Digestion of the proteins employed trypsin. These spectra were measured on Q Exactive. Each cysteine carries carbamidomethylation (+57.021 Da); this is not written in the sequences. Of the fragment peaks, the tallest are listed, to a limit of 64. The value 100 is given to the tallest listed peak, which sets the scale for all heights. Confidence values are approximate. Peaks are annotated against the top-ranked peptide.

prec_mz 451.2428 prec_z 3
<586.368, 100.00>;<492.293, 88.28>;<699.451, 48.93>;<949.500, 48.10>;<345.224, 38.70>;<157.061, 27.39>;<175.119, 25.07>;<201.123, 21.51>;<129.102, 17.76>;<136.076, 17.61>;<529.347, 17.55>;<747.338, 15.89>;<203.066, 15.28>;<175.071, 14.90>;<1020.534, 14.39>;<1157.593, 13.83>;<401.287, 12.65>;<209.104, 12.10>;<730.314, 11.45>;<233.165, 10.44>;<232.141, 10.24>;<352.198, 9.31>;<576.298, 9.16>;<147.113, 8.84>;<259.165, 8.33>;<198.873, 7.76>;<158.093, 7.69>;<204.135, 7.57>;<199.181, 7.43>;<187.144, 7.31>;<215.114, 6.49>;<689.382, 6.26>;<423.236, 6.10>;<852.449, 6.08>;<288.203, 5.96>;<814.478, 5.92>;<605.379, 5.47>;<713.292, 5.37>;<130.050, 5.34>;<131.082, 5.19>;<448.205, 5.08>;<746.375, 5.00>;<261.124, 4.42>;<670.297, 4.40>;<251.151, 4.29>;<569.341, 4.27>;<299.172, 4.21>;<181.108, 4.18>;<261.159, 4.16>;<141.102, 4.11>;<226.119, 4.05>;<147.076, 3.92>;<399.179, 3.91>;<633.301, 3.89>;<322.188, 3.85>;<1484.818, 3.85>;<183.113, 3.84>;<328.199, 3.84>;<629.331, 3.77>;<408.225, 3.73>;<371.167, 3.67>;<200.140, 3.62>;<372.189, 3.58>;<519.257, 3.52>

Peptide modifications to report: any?
No modification to report.

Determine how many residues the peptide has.
The peptide is 11 residues long.

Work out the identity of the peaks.
y1-NH3 (158.093); y1 (175.119); y2-NH3 (215.114); b2-NH3 (226.119); y2 (232.141); y3-NH3 (328.199); y3 (345.224); b3 (372.189); y4 (492.293); b4 (519.257); y5 (605.379); b5 (633.301); b6-NH3 (730.314); b6 (747.338)

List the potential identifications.
NKEFNNLFIGR
Estimated confidence: 99%
Runners-up: none in contention
Apparently also in the isolation window: SDLGQILR/2 at m/z 451.26, with b2 (203.066); y2 (288.203); y3 (401.287); y4 (529.347); y5 (586.368); y6 (699.451); y7 (814.478)